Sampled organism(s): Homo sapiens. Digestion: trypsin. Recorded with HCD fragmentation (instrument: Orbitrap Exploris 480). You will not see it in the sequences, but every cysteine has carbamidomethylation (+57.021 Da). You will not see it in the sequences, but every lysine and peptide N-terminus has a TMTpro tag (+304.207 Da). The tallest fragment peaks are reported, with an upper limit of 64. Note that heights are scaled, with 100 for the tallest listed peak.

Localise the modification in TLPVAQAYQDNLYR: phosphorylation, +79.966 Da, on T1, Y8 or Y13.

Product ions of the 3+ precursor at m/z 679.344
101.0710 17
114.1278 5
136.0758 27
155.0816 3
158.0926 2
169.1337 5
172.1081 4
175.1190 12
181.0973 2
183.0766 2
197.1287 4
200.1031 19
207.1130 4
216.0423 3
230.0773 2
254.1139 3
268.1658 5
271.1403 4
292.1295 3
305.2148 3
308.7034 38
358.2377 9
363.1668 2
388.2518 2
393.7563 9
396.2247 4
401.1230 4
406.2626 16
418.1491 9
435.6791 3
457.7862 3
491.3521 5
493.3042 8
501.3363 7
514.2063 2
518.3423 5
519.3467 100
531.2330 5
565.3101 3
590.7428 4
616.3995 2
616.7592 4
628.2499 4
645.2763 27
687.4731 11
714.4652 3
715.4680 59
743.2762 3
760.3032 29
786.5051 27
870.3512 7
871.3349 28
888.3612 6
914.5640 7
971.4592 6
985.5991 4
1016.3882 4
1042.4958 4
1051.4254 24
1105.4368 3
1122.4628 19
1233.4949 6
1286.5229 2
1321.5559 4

Y13 is the site: TLPVAQAYQDNLY[Phospho]R. A modification at Y13 accounts for y_2 at 418.1491, y_4 at 645.2763 and y_5 at 760.3032, whereas one at Y8 does not. On the basis of b_2 at 519.3467, b_4 at 715.4680 and y_5 at 760.3032, the site that fits is Y13, not T1.

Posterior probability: 0.99
Explained peaks: immonium Q (101.0710), immonium Y (136.0758), y_1-NH3 (158.0926), internal PV-CO (169.1337), internal AQ-CO (172.1081), y_1 (175.1190), internal PV (197.1287), internal AQ (200.1031), immonium Y(ph) (216.0423), internal DN (230.0773), internal PVA (268.1658), internal AQA (271.1403), internal YQ (292.1295), cleaved tag (305.2148), internal QAY (363.1668), internal PVAQ (396.2247), y_2-NH3 (401.1230), b_1 (406.2626), y_2 (418.1491), y_6-H2O 2+ (435.6791), a_2 (491.3521), b_2-H2O (501.3363), y_3-NH3 (514.2063), b_2 (519.3467), y_3 (531.2330), b_3 (616.3995), y_9-H2O 2+ (616.7592), y_4-NH3 (628.2499), y_4 (645.2763), a_4 (687.4731), b_4 (715.4680), y_5-NH3 (743.2762), y_5 (760.3032), b_5 (786.5051), y_6-H2O (870.3512), y_6-NH3 (871.3349), y_6 (888.3612), b_6 (914.5640), b_7 (985.5991), y_7 (1051.4254), y_8-NH3 (1105.4368), y_8 (1122.4628), y_9-NH3 (1233.4949), y_10 (1321.5559)